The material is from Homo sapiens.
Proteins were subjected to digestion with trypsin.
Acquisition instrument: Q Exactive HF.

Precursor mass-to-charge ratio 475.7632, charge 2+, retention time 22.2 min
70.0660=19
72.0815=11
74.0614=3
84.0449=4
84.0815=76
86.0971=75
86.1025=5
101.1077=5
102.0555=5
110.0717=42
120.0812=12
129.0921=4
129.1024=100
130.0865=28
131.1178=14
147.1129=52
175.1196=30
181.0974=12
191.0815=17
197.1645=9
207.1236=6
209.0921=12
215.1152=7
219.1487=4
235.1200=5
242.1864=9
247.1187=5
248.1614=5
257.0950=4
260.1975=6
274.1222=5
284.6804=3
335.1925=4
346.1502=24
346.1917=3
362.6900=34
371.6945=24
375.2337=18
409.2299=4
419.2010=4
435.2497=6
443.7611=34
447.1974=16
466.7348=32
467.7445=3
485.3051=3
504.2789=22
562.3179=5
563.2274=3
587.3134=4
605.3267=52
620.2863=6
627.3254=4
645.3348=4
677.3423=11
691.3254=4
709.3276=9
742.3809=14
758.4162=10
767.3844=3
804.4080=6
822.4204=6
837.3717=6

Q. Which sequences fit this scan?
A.
  KLC(cam)M(ox)AALK (0.99)

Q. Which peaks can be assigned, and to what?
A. imm K-NH3 = 84.0815, imm L/I = 86.0971, a1 = 101.1077, y1-H2O = 129.1024, y1-NH3 = 130.0865, y1 = 147.1129, b2 = 242.1864, y2 = 260.1975, precursor-CH4SO++ = 443.7611, y5-CH4SO = 485.3051, b5 = 620.2863, b6-CH4SO = 627.3254, y6-CH4SO = 645.3348, b6 = 691.3254, y6 = 709.3276, b7 = 804.4080, y7 = 822.4204

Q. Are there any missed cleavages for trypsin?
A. Number missed: 1, directly after K1.

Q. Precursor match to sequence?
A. Calc. m/z 475.7617, error +3.1 ppm.